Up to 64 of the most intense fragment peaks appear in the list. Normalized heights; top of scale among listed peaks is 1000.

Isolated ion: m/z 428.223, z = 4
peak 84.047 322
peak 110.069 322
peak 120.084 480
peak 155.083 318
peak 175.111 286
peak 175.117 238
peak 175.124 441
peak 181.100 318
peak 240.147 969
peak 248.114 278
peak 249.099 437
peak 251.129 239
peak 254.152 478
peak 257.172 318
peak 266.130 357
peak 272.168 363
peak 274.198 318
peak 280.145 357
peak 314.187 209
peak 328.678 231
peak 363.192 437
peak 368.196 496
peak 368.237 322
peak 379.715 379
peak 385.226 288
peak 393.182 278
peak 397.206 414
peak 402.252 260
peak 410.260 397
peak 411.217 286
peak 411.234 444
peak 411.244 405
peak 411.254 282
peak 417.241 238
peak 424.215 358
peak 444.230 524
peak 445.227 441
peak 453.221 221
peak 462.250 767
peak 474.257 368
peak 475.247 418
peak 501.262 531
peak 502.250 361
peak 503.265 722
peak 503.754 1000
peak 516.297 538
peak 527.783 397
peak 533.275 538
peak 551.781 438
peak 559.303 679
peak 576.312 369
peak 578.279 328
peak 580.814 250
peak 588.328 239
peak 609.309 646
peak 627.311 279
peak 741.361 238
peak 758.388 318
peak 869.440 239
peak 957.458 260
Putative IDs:
1. QHPVPPPAQNQNQVR - 90%
Molecular formula: C73H116N26O22
Observed mass: 1708.863 Da
Annotated peaks:
peak 84.047 322 "?"
peak 110.069 322 "Imm-H"
peak 120.084 480 "?"
peak 155.083 318 "?"
peak 175.111 286 "?"
peak 175.117 238 "y(1)"
peak 175.124 441 "?"
peak 181.100 318 "?"
peak 240.147 969 "?"
peak 248.114 278 "b(2)-H2O"
peak 249.099 437 "b(2)-NH3"
peak 251.129 239 "?"
peak 254.152 478 "?"
peak 257.172 318 "?"
peak 266.130 357 "b(2)"
peak 272.168 363 "?"
peak 274.198 318 "?"
peak 280.145 357 "?"
peak 314.187 209 "?"
peak 328.678 231 "b(6)++"
peak 363.192 437 "?"
peak 368.196 496 "b(7)-H2O++"
peak 368.237 322 "?"
peak 379.715 379 "?"
peak 385.226 288 "y(3)-NH3"
peak 393.182 278 "?"
peak 397.206 414 "?"
peak 402.252 260 "y(3)"
peak 410.260 397 "?"
peak 411.217 286 "?"
peak 411.234 444 "?"
peak 411.244 405 "?"
peak 411.254 282 "?"
peak 417.241 238 "?"
peak 424.215 358 "?"
peak 444.230 524 "b(4)-H2O"
peak 445.227 441 "b(4)-NH3"
peak 453.221 221 "?"
peak 462.250 767 "b(4)"
peak 474.257 368 "?"
peak 475.247 418 "?"
peak 501.262 531 "?"
peak 502.250 361 "?"
peak 503.265 722 "?"
peak 503.754 1000 "?"
peak 516.297 538 "y(4)"
peak 527.783 397 "y(9)++"
peak 533.275 538 "?"
peak 551.781 438 "?"
peak 559.303 679 "b(5)"
peak 576.312 369 "y(10)++"
peak 578.279 328 "?"
peak 580.814 250 "?"
peak 588.328 239 "?"
peak 609.309 646 "?"
peak 627.311 279 "y(5)-NH3"
peak 741.361 238 "y(6)-NH3"
peak 758.388 318 "y(6)"
peak 869.440 239 "y(7)-NH3"
peak 957.458 260 "?"

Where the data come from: Source species: Homo sapiens. Deep one-shot shotgun proteome profiling of an adult human dermal fibroblast cell line using a two-meter monolithic silica C18 capillary column without prefractionation. Triplicate measurements were merged to build a customised protein database for a project on iPS cells. Cleaved with trypsin. Source instrument: TripleTOF 5600.